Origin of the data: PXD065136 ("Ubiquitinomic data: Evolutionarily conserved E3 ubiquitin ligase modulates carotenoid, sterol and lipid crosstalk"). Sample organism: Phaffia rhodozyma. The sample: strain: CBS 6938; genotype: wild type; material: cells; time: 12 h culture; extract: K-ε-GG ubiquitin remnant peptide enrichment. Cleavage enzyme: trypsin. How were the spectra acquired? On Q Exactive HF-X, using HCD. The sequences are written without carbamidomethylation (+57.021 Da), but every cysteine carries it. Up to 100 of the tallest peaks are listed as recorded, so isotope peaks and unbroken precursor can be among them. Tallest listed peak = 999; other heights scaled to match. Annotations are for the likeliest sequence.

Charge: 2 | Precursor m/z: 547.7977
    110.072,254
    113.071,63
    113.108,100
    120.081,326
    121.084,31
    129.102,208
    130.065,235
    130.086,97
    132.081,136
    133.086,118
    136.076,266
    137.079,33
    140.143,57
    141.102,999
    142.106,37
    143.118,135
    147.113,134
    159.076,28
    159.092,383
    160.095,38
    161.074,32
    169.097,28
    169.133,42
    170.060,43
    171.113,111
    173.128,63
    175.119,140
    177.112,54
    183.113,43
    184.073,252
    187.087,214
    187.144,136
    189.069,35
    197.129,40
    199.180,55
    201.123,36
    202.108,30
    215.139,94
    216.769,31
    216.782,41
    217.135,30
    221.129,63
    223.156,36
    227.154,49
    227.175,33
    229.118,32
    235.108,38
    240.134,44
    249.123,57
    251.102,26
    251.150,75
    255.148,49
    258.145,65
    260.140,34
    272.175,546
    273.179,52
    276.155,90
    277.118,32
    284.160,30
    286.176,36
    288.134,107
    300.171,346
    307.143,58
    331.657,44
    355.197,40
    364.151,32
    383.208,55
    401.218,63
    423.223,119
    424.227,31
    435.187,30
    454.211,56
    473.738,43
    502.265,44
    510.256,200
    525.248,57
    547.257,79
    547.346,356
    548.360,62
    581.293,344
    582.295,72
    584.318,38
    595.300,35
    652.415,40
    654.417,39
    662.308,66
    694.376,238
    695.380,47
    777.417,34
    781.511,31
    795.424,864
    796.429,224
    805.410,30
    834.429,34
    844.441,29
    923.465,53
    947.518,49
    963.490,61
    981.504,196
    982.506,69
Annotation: 147.113 y1; 276.155 y2; 423.223 y3; 510.256 y4; 581.293 y5; 694.376 y6; 795.424 y7; 981.504 y8; 300.171 b2; 401.218 b3; 129.102 y1-H2O; 130.086 y1-NH3; 258.145 y2-H2O; 777.417 y7-H2O; 963.490 y8-H2O; 383.208 b3-H2O; 272.175 a2; 159.076 int. AS; 187.144 int. TI-CO; 197.129 int. TI-H2O; 215.139 int. TI; 235.108 int. SF; 249.123 int. FE-CO; 260.140 int. WT-CO; 277.118 int. FE; 286.176 int. TIA; 288.134 int. WT; 364.151 int. SFE; 435.187 int. ASFE; 120.081 imm. F; 159.092 imm. W; 121.084 imm. F 13C; 160.095 imm. W 13C; 273.179 a2 13C; 424.227 y3 13C; 582.295 y5 13C; 695.380 y6 13C; 796.429 y7 13C; 982.506 y8 13C
Peptide: IWTIASFEK (very high, 99%)
Bonds covered: 8 of 8; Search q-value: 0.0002; Species: Phaffia rhodozyma; Order taken from the database: none